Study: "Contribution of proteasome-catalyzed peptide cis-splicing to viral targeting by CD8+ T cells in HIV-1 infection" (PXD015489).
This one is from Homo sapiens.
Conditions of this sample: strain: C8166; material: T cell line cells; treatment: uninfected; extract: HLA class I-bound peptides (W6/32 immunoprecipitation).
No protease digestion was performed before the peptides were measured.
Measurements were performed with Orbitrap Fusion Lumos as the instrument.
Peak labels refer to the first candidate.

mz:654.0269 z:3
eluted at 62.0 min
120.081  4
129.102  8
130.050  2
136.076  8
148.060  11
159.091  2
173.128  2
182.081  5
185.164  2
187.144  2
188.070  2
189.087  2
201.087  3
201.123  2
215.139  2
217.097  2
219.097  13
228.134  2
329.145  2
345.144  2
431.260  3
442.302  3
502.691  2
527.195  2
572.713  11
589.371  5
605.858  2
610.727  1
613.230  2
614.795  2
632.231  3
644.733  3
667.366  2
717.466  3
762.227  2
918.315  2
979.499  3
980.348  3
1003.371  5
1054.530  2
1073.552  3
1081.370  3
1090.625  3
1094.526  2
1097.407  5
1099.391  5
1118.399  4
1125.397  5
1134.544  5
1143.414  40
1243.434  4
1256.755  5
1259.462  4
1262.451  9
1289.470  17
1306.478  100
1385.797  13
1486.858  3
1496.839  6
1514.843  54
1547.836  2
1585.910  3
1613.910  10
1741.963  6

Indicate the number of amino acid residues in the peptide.
Length: 17 residues.

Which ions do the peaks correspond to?
y1 +E 148.060
y2 +A 219.097
b4 442.302
b5 +F 589.371
b6 +K 717.466
b11 1256.755
b12 +E 1385.797
b13 +E 1514.843
b14 +V 1613.910
b15 +Q 1741.963
y1-H2O 130.050
y2-H2O 201.087
y3-H2O 329.145
b13-H2O 1496.839
a13 1486.858
a14 1585.910
immonium F 120.081

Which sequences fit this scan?
SKLIFKPDLTLEEVQAE
Conf.: confident
Not ruled out: -

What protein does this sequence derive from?
Beta-1,4-galactosyltransferase 4 (B4GALT4, O60513), residues 88 to 104.

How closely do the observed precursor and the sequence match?
The calculated m/z equals 654.0261; accordingly, the error equals +1.2 ppm.